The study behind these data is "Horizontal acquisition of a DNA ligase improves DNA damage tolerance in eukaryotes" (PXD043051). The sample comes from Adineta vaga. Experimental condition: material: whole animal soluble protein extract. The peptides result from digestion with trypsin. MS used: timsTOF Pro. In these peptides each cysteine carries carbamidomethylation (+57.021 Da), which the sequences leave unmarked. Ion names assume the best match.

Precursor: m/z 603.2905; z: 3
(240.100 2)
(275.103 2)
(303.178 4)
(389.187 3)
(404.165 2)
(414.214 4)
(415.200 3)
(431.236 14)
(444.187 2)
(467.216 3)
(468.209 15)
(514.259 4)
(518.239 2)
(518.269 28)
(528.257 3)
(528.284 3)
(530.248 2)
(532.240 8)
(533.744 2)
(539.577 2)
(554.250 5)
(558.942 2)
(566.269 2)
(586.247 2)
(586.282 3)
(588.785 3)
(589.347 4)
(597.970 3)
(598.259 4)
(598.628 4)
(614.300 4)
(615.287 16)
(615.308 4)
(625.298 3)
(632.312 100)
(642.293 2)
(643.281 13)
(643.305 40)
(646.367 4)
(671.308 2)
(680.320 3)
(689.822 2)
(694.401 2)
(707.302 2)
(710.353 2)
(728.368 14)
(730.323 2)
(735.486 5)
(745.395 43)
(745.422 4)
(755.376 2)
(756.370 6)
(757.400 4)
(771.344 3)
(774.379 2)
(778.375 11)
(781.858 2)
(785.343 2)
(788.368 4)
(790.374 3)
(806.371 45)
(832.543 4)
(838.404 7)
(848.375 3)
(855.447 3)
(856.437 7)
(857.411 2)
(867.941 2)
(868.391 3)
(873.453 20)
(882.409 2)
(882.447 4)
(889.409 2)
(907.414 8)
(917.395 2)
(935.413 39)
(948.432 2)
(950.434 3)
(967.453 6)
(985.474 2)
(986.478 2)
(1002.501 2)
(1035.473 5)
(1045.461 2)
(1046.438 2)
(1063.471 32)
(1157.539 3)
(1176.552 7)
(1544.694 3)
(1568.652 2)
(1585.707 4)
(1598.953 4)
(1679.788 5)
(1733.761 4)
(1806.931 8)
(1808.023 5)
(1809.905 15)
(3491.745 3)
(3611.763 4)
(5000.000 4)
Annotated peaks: 303.18 = y2 +QR, 518.27 = y4 +NT, 632.31 = y5 +N, 745.40 = y6 +L, 873.45 = y7 +Q, 1002.50 = y8 +E, 790.37 = y12(2+), 514.26 = b4, 643.31 = b5 +E, 806.37 = b6 +Y, 935.41 = b7 +E, 468.21 = b7(2+), 1063.47 = b8 +Q, 532.24 = b8(2+), 1176.55 = b9 +L, 588.79 = b9(2+), 614.30 = y5-18, 615.29 = y5-17, 728.37 = y6-17, 855.45 = y7-18, 856.44 = y7-17, 985.47 = y8-17, 781.86 = y12-17(2+), 838.40 = y13-17(2+), 625.30 = b5-18, 917.40 = b7-18, 1045.46 = b8-18, 1046.44 = b8-17, 615.31 = a5, 778.38 = a6, 907.41 = a7, 1035.47 = a8, 986.48 = y8-17 M+1
Best match: DIREEYEQLNNTQR - near certain, 99%
Modified residues: none
Calculated monoisotopic mass: 1806.8497 Da
Error: +0.0 ppm
Intensity explained: 67%